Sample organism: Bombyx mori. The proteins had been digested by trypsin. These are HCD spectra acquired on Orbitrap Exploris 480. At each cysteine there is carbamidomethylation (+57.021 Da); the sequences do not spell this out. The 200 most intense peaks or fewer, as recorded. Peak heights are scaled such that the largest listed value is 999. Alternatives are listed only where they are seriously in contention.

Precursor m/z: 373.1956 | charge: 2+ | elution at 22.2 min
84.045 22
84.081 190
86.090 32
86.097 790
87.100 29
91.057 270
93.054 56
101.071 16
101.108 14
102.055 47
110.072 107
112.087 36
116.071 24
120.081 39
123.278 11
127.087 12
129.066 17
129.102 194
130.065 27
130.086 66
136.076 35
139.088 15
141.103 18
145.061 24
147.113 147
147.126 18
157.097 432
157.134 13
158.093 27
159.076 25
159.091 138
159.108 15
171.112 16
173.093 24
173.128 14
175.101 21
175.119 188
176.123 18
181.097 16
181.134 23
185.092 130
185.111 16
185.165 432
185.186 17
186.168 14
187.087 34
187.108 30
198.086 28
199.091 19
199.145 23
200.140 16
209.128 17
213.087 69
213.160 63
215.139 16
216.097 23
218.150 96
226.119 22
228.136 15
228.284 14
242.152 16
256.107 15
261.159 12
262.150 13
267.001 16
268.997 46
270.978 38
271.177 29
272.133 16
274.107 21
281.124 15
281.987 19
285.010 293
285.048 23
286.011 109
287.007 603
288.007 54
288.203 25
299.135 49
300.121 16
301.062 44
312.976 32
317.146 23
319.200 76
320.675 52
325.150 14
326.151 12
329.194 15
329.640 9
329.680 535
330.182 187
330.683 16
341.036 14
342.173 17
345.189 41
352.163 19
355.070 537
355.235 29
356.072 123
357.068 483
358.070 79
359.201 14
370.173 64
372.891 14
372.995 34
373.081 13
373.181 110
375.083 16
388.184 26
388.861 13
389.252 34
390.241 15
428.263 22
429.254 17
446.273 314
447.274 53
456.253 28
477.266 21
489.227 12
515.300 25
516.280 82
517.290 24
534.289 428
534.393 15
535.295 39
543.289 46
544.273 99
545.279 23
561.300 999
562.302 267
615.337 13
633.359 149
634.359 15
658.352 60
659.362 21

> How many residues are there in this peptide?
7 residues long.

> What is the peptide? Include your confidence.
SPN[Deamidated]GTIR
Assignment confidence: 99%

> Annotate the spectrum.
86.097	immonium L/I
87.100	immonium L/I iso1
112.087	immonium R-NH3
157.097	a2
158.093	y1-NH3
175.119	y1
176.123	y1 iso1
185.092	b2
271.177	y2-NH3
288.203	y2
300.121	b3
320.675	y6-H2O++
329.680	y6++
330.182	y6++ iso1
330.683	y6++ iso2
389.252	y3
428.263	y4-H2O
446.273	y4
447.274	y4 iso1
543.289	y5-H2O
544.273	y5-NH3
545.279	y5-NH3 iso1
561.300	y5
562.302	y5 iso1
658.352	y6
659.362	y6 iso1

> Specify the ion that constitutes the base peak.
That peak, m/z 561.300, is y5: the last 5 residues (NGTIR), charge 1+.

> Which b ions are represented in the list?
b2 and b3.